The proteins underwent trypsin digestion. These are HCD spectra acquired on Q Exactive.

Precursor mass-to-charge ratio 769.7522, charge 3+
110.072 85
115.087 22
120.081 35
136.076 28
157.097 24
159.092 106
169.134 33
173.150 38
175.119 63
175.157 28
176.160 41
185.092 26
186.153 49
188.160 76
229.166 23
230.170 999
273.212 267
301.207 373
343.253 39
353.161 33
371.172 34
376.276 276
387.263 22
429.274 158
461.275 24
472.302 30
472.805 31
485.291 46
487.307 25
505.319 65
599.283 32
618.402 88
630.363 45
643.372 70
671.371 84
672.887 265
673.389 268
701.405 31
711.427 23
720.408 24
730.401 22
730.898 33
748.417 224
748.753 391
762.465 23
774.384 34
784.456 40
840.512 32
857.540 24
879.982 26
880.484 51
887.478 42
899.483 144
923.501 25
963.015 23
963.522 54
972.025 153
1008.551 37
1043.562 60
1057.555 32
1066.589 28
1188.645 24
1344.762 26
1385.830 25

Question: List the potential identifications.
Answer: [TMT6plex]-APSWIDTGLSEM[Oxidation]RLEK[TMT6plex]
Estimated probability: 0.99

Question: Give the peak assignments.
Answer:
230.170,whole tag
748.753,parent-CH4SO+++ M+1
301.207,b1
376.276,y1
273.212,a1
748.417,parent-CH4SO+++
429.274,y5-CH4SO++
899.483,b6
159.092,immonium W
618.402,y3
671.371,b4
643.372,a4
505.319,y2
485.291,b3
784.456,b5
371.172,int(PSW)
353.161,int(PSW-H2O)
1057.555,b8
599.283,int(PSWID)
1344.762,y10-CH4SO
487.307,y2-H2O
461.275,y5++
857.540,y5-CH4SO

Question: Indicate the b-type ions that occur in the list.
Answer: b1, b3, b4, b5, b6 and b8.

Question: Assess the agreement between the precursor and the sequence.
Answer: The m/z calculates to 769.7521, so the error is +0.1 ppm.